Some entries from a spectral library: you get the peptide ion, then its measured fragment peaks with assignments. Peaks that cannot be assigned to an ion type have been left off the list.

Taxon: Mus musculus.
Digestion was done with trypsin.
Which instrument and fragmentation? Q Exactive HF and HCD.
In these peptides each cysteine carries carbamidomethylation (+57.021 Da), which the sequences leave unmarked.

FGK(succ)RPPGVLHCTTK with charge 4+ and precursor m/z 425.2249
110.072/25% "H immonium"; 120.081/100% "F immonium"; 129.102/19% "y1-H2O"; 130.086/11% "y1-NH3"; 147.113/14% "y1"
177.102/2% "a2"; 248.161/4% "y2"; 251.150/3% "LH internal"; 323.652/5% "y5++"; 380.195/4% "y6++"
442.240/2% "GK(succ)R internal"; 506.766/2% "y9++"; 509.239/9% "y4"; 517.607/3% "y13+++"; 646.292/6% "y5"
759.379/3% "y6"
How sure: strong, 90%

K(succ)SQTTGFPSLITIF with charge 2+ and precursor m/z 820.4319
101.071/22% "Q immonium"; 120.081/100% "F immonium"; 166.085/22% "y1"; 201.122/31% "a1"; 279.169/46% "y2"
280.165/60% "PSL-H2O internal"; 298.139/16% "b2-H2O"; 298.175/44% "PSL internal"; 316.149/22% "b2"; 411.257/23% "PSLI internal"
444.206/20% "b3"; 474.226/19% "b8++"; 508.739/17% "b9-H2O++"; 512.308/19% "PSLIT internal"; 703.325/15% "b6"
832.378/41% "b7-H2O"; 850.391/69% "b7"; 1016.463/32% "b9-H2O"; 1034.478/25% "b9"
How sure: strong, 90%

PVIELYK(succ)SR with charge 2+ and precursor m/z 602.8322
136.076/11% "Y immonium"; 169.133/100% "a2"; 175.119/13% "y1"; 185.165/4% "VI-CO internal"; 197.128/71% "b2"
213.159/2% "VI internal"; 215.139/8% "IE-CO internal"; 243.133/10% "IE internal"; 262.150/4% "y2"; 310.212/9% "b3"
356.219/2% "IEL internal"; 411.262/3% "a4"; 439.255/9% "b4"; 490.262/6% "y3"; 653.325/14% "y4"
766.407/17% "y5"; 895.451/23% "y6"; 1008.534/33% "y7"; 1107.604/7% "y8"
How sure: strong, 90%

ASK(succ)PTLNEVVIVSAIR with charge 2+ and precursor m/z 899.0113
158.092/7% "y1-NH3"; 171.113/10% "PT-CO internal"; 175.119/21% "y1"; 181.098/13% "PT-H2O internal"; 199.108/15% "PT internal"
369.177/100% "b3-H2O"; 387.187/20% "b3"; 426.238/7% "PTLN internal"; 446.274/20% "y4"; 545.342/16% "y5"
555.278/9% "PTLNE internal"; 654.350/7% "PTLNEV internal"; 658.427/18% "y6"; 705.921/13% "y13++"; 856.564/17% "y8"
985.616/11% "y9"; 1099.651/29% "y10"; 1212.735/10% "y11"; 1410.835/56% "y13"
How sure: strong, 90%

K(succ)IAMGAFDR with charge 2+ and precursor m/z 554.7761
120.081/13% "F immonium"; 158.092/4% "y1-NH3"; 175.119/43% "y1"; 201.123/14% "a1"; 273.118/3% "y2-NH3"
314.207/100% "a2"; 324.191/3% "b2-H2O"; 342.203/11% "b2"; 413.240/10% "b3"; 565.270/17% "y5"
696.313/18% "y6"; 767.349/65% "y7"; 880.434/10% "y8"
How sure: strong, 90%